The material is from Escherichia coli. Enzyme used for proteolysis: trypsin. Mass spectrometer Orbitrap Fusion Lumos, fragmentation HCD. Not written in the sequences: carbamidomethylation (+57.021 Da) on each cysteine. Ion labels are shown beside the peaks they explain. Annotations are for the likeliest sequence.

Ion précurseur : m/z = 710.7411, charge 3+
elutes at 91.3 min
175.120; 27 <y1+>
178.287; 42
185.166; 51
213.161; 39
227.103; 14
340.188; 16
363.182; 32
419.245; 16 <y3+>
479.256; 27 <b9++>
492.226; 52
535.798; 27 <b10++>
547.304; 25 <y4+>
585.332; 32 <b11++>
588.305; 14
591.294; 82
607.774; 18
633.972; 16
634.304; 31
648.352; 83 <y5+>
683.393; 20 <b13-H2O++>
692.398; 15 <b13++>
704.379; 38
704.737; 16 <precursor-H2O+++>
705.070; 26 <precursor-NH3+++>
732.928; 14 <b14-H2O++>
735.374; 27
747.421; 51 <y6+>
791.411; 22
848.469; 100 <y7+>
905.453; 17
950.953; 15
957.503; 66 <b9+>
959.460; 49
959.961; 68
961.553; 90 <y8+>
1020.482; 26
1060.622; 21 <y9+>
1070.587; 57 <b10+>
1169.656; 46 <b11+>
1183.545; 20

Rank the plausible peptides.
LREGITATDLVLTVTQMLR [confident, 99%]
Likely also present: IVPELTFFYDNSLVEGMR [z=3] - b2+ 213.161, y3+ 363.182, y4+ 492.226, y5+ 591.294, y6+ 704.379, y7+ 791.411, y8+ 905.453, y9+ 1020.482, y10+ 1183.545